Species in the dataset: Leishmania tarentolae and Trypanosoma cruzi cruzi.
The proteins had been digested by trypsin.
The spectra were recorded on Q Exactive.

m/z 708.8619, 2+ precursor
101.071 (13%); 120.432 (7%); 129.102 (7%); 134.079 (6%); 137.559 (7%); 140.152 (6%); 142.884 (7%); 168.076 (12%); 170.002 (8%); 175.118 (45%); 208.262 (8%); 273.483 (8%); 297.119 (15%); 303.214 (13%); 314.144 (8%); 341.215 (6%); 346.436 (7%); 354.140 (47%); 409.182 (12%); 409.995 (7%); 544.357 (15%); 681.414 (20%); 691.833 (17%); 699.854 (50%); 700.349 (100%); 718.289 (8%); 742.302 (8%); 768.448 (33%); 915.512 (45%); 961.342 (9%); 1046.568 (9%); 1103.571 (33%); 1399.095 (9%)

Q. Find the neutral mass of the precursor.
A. Subtract 1.00728 from the m/z and multiply the result by 2: 1415.709 Da.

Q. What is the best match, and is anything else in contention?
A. QGQGMFSHQLKR
Reliability: firm

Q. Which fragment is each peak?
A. y1+ at 175.118, y2+ at 303.214, y4+ at 544.357, y5+ at 681.414, y6+ at 768.448, y7+ at 915.512, y8+ at 1046.568, y9+ at 1103.571, b3+ at 314.144, b2-H2O+ at 168.076, b3-NH3+ at 297.119, b4-NH3+ at 354.140, b7-H2O+ at 718.289, a1+ at 101.071, parent-H2O++ at 699.854, parent-NH3++ at 700.349

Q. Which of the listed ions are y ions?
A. y1, y2, y4, y5, y6, y7, y8 and y9.